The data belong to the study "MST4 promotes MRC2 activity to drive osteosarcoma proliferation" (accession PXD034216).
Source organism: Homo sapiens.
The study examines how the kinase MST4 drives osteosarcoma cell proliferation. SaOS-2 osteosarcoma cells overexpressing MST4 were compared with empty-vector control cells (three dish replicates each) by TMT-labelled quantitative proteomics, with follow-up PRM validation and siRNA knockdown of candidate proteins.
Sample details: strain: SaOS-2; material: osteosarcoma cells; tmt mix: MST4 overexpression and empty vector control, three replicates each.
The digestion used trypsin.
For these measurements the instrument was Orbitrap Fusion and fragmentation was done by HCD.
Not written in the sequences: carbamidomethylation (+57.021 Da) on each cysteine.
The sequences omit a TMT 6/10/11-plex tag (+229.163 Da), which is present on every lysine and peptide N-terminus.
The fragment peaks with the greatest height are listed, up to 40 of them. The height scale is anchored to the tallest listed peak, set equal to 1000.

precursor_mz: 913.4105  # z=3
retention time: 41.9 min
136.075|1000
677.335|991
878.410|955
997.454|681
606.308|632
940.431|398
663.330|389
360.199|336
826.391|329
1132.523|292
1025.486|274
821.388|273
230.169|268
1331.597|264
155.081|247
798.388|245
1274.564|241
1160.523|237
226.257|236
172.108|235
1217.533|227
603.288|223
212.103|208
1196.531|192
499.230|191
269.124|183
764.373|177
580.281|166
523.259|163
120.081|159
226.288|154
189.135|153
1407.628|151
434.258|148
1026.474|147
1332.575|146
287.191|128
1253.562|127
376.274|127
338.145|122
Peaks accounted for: 189.135 [y1], 360.199 [y4], 523.259 [y5], 580.281 [y6], 677.335 [y7], 764.373 [y8], 821.388 [y9], 878.410 [y10], 1025.486 [y11], 1196.531 [y13], 1253.562 [y14], 1407.628 [y16], 287.191 [b1], 434.258 [b2], 606.308 [b4], 663.330 [b5], 826.391 [b6], 940.431 [b7], 997.454 [b8], 1160.523 [b9], 1217.533 [b10], 1274.564 [b11], 1331.597 [b12], 172.108 [y1-NH3], 1132.523 [a9], 155.081 [internal GP], 212.103 [internal GGP], 269.124 [internal GGGP], 120.081 [Imm-F], 136.075 [Imm-Y], 230.169 [tag ion]
Ranked matches:
1. GFGDGYNGYGGGPGGGNFGGSPGYGGGR(+14.02): 0.90
Formula: C117[13C]4H165N34[15N]O39 | Backbone bonds with an ion: 22 of 27 | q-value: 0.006 | Protein: Heterogeneous nuclear ribonucleoproteins A2/B1 (HNRNPA2B1, P22626) | Neutral mass: 2737.210 Da